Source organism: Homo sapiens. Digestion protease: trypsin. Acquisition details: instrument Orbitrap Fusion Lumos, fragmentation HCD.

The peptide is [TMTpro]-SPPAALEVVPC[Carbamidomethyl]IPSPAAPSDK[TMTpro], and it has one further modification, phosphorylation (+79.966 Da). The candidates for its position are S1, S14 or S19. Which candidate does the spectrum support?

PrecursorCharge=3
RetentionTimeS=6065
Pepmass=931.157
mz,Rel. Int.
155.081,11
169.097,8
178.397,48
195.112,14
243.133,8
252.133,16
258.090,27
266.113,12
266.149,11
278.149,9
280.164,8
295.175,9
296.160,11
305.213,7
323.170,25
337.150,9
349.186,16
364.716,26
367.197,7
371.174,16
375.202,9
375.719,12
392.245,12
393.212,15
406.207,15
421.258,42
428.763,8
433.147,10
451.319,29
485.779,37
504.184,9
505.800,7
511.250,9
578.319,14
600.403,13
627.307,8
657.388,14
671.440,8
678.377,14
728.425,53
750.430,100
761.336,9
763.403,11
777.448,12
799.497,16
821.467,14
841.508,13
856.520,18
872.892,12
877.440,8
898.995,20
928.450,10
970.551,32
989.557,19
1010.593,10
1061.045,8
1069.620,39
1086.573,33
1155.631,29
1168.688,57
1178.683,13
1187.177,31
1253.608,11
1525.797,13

The modification sits at S14, so the peptide is [TMTpro]-SPPAALEVVPC[Carbamidomethyl]IPS[Phospho]PAAPSDK[TMTpro]. The fragment evidence, y(4) at 750.430, y(5) at 821.467 and y(7) at 989.557, agrees with S14 but not with S19. Placement on S14 fits b(5) at 728.425, b(8) at 1069.620 and b(9) at 1168.688; placement on S1 does not.

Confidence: firm, 99%
Ion assignments: 169.097 internal PA; 195.112 internal PP; 243.133 internal LE; 258.090 internal PC[Carbamidomethyl]; 266.149 internal PPA; 305.213 tag ion; 371.174 internal PC[Carbamidomethyl]I; 375.719 y(4)++; 392.245 b(1); 433.147 internal PS[Phospho]PA; 451.319 y(1); 504.184 internal PS[Phospho]PAA; 578.319 y(9)-H3PO4++; 627.307 y(9)++; 657.388 b(4); 728.425 b(5); 750.430 y(4); 763.403 y(12)-H3PO4++; 821.467 y(5); 841.508 b(6); 970.551 b(7); 989.557 y(7); 1069.620 b(8); 1155.631 y(9)-H3PO4; 1168.688 b(9); 1253.608 y(9); 1525.797 y(12)-H3PO4